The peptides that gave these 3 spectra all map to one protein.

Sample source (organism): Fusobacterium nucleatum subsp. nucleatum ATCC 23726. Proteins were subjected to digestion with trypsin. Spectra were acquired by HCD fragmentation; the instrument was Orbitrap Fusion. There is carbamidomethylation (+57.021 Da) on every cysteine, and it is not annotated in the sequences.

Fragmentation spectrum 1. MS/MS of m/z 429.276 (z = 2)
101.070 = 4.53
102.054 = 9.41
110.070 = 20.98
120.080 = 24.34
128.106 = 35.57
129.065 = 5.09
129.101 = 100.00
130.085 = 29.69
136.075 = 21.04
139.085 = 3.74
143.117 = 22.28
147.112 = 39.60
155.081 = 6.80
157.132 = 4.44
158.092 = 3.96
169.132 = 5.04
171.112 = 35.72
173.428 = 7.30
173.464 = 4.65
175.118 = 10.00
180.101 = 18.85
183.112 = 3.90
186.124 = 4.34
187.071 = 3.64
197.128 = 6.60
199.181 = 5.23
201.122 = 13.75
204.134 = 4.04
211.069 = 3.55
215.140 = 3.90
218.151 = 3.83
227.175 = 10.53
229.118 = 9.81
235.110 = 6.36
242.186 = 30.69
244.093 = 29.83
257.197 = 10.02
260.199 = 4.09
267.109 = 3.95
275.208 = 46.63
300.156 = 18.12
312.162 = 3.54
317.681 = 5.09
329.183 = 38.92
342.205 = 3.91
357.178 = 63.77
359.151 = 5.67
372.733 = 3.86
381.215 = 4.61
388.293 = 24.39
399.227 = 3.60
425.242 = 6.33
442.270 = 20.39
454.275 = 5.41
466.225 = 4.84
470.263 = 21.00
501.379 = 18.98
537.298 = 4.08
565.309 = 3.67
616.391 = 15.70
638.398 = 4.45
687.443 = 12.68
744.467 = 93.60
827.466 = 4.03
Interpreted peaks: 147.112 is y_1, 275.208 is y_2, 388.293 is y_3, 501.379 is y_4, 616.391 is y_5, 687.443 is y_6, 744.467 is y_7, 372.733 is y_7^2, 171.112 is b_2, 357.178 is b_4, 470.263 is b_5, 129.101 is y_1-18, 130.085 is y_1-17, 257.197 is y_2-18, 143.117 is a_2, 329.183 is a_4, 442.270 is a_5, 101.070 is int. GA-28, 129.065 is int. GA, 187.071 is int. AD, 199.181 is int. IL-28, 201.122 is int. DI-28, 227.175 is int. IL, 229.118 is int. DI, 242.186 is int. LK, 244.093 is int. GAD, 300.156 is int. ADI, 342.205 is int. DIL
Call: IGADILKK
Confidence: almost certain
Alternative assignments: none

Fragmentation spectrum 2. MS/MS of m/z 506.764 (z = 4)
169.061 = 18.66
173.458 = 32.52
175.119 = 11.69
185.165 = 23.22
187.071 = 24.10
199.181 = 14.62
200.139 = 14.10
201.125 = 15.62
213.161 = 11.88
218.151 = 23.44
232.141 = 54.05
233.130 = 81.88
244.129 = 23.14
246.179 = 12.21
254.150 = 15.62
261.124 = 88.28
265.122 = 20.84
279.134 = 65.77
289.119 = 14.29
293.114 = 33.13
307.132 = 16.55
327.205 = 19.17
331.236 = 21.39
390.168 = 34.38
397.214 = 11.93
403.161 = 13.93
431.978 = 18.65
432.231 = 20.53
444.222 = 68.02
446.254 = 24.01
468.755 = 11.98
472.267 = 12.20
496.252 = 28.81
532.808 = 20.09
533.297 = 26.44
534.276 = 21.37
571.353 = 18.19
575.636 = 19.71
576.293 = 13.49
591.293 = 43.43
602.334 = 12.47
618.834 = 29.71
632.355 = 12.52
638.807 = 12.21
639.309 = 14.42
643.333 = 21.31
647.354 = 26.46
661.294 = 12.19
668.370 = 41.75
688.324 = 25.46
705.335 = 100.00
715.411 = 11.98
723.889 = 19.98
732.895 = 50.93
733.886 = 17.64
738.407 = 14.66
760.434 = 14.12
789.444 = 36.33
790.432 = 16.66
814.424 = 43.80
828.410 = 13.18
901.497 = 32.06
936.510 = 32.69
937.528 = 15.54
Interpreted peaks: 218.151 is y_2, 331.236 is y_3, 446.254 is y_4, 789.444 is y_7, 936.510 is y_8, 468.755 is y_8^2, 532.808 is y_9^2, 618.834 is y_11^2, 668.370 is y_12^2, 732.895 is y_13^2, 814.424 is y_14^2, 575.636 is y_15^3, 431.978 is y_15^4, 187.071 is b_2, 397.214 is b_4, 200.139 is y_2-18, 201.125 is y_2-17, 723.889 is y_13-18^2, 169.061 is b_2-18, 390.168 is int. PYE, 432.231 is y_15^4+i
Call: EGLPYEVGDKFTNKDLAK
Confidence: almost certain
Alternative assignments: none

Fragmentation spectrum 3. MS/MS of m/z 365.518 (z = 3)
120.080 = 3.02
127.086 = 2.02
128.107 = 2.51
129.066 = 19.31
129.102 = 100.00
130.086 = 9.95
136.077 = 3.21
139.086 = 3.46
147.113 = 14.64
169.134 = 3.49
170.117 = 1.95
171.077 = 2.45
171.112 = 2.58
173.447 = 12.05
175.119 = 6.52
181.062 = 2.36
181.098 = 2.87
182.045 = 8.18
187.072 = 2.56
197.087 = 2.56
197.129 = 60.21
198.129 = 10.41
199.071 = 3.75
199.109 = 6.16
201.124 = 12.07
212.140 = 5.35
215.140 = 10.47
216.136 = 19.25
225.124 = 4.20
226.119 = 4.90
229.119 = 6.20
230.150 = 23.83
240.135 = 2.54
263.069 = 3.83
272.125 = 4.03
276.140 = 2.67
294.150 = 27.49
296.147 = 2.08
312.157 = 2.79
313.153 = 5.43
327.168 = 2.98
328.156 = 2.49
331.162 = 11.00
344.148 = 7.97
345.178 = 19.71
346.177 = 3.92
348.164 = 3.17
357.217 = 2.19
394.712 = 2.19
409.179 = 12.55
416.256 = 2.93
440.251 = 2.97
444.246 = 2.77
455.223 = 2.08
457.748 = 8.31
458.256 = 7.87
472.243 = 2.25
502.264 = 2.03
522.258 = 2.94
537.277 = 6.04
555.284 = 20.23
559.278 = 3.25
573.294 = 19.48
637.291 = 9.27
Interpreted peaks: 147.113 is y_1, 294.150 is y_2, 409.179 is y_3, 522.258 is y_4, 637.291 is y_5, 458.256 is b_4, 573.294 is b_5, 129.102 is y_1-18, 130.086 is y_1-17, 230.150 is y_2-64, 276.140 is y_2-18, 345.178 is y_3-64, 225.124 is b_2-18, 312.157 is b_3-18, 440.251 is b_4-18, 555.284 is b_5-18, 215.140 is a_2, 313.153 is int. SKD-18, 331.162 is int. SKD, 344.148 is int. DID, 357.217 is int. KDI, 444.246 is int. ISKD, 472.243 is int. KDID
Call: EISKDIDM(+15.99)K
Confidence: almost certain
Alternative assignments: none

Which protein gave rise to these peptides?
Glutathione hydrolase proenzyme (ggt, D5REI2).

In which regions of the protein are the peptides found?
IGADILKK (69-76), EGLPYEVGDKFTNKDLAK (222-239), EISKDIDMK (372-380).

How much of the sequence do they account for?
Coverage 6% (35/579 residues).